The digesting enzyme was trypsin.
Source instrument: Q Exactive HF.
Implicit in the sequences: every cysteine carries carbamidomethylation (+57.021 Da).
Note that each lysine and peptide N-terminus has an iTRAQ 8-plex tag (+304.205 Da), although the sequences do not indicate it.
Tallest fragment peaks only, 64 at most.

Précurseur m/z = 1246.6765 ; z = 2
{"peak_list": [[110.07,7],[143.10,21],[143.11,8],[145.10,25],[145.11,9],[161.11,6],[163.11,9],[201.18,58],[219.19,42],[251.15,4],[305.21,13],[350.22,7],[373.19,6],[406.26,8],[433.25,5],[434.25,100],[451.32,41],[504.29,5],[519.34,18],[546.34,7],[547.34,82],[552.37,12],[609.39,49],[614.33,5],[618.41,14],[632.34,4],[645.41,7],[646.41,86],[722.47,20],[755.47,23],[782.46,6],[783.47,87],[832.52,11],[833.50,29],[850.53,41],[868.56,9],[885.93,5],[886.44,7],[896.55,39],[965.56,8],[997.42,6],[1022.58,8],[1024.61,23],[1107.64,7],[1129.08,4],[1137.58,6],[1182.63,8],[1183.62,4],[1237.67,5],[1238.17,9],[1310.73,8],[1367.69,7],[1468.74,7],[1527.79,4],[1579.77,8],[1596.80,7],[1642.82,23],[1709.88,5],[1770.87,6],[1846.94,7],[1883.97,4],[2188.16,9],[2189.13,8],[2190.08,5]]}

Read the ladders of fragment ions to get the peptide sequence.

The precursor ion (m/z 1246.6765, charge 2+) has a neutral mass of 2491.338 Da.

Take water plus a proton (19.018) as the start and read the y series from the C-terminus:
y1 451.32: +432.30 = K(+304.21)
y2 552.37: +101.05 = T
y3 609.39: +57.02 = G
y4 722.47: +113.08 = L/I
y5 850.53: +128.06 = Q
y6 965.56: +115.03 = a gap consistent with D
y7 1022.58: +57.02 = G
y 1367.69: +345.11 = an unassigned stretch
y 1468.74: +101.05 = T
y 1596.80: +128.06 = Q
y 1709.88: +113.08 = L/I
y 1846.94: +137.06 = H
From the last y ion to the whole peptide (MH+): 645.41 = an unassigned stretch

b series, reading in from the N-terminus, initial value a proton (1.007):
b1 434.25: +433.24 = E with the terminal +304.21
b2 547.34: +113.09 = L/I
b3 646.41: +99.07 = V
b4 783.47: +137.06 = H
b5 896.55: +113.08 = L/I
b6 1024.61: +128.06 = Q
b 1310.73: +286.12 = an unassigned stretch
b 1527.79: +217.06 = a gap that fits C(+57.02) + G (order open)
b 1642.82: +115.03 = a gap consistent with D
b 1770.87: +128.05 = Q
b 1883.97: +113.10 = L/I
MH+ less water exceeds the last b ion by 590.37, corresponding to an unassigned stretch

The complement of y 1367.69 lies 185.07 from b 1310.73: a gap that fits A + N, or G + Q (order open)
The complement of y 1022.58 lies 160.04 from b 1310.73: C(+57.02)

These singly charged ions give only part of the sequence: ELVHLQT<185.07>CG<115.03>QLGTK. Mass does not tell L from I, so L stands for either.

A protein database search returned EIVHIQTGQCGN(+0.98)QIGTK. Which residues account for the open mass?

Gap 185.07 -> GQ (185.080)
Gap 115.03 -> N(+0.98) (115.027)
Total: 2491.331 Da calculated, 2491.338 Da from the precursor.

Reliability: 99%
Ion assignments: 110.07 = H immonium, 305.21 = cleaved tag, 350.22 = internal-IVH, 406.26 = a_1, 434.25 = b_1, 451.32 = y_1, 519.34 = a_2, 547.34 = b_2, 552.37 = y_2, 609.39 = y_3, 618.41 = a_3, 646.41 = b_3, 722.47 = y_4, 755.47 = a_4, 783.47 = b_4, 832.52 = y_5-H2O, 833.50 = y_5-NH3, 850.53 = y_5, 868.56 = a_5, 885.93 = b_13^2, 886.44 = b_13^2+i, 896.55 = b_5, 965.56 = y_6, 1022.58 = y_7, 1024.61 = b_6, 1107.64 = b_7-H2O, 1237.67 = precursor-H2O^2, 1238.17 = precursor-NH3^2, 1310.73 = b_9, 1367.69 = y_10, 1468.74 = y_11, 1527.79 = b_11, 1579.77 = y_12-NH3, 1596.80 = y_12, 1642.82 = b_12, 1709.88 = y_13, 1770.87 = b_13, 1846.94 = y_14, 1883.97 = b_14